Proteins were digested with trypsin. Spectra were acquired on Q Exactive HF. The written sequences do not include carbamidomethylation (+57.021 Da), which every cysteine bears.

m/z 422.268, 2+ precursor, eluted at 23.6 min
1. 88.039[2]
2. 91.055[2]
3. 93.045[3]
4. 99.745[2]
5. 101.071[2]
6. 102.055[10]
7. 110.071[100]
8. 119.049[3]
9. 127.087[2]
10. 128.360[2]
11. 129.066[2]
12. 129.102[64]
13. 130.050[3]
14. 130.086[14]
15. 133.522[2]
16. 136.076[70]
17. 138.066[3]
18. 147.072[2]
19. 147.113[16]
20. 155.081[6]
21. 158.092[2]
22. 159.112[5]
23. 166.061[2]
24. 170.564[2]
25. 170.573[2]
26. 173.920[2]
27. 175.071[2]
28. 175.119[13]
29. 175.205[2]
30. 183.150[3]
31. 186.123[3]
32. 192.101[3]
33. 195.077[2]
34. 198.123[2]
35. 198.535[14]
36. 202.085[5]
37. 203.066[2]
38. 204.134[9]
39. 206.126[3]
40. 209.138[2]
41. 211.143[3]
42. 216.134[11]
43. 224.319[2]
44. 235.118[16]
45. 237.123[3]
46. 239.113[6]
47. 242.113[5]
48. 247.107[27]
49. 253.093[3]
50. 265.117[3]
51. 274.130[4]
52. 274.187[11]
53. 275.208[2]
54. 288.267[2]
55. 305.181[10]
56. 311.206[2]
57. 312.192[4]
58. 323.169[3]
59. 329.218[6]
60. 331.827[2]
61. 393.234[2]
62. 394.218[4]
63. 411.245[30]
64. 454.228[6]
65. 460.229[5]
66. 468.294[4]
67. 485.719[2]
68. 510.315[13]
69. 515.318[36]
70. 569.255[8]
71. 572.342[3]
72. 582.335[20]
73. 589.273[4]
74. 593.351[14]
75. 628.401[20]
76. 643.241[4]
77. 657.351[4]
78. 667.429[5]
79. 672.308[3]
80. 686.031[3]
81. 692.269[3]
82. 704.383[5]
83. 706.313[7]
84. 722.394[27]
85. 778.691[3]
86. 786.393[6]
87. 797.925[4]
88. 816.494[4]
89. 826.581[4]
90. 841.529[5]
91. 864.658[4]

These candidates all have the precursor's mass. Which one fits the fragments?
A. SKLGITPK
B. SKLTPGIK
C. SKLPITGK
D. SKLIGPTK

C fits best.

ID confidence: near certain, 99%
Ion assignments: 129.102: y1-H2O; 130.086: y1-NH3; 147.113: y1; 186.123: y2-H2O; 198.123: b2-H2O; 204.134: y2; 216.134: b2; 305.181: y3; 311.206: b3-H2O; 312.192: b3-NH3; 329.218: b3; 515.318: y5; 628.401: y6
Likely co-fragmented peptide: HPGSVEM[Oxidation]VHVR [z=3] - 175.119: y1; 235.118: b2; 274.187: y2; 411.245: y3; 510.315: y4; 657.351: y5; 786.393: y6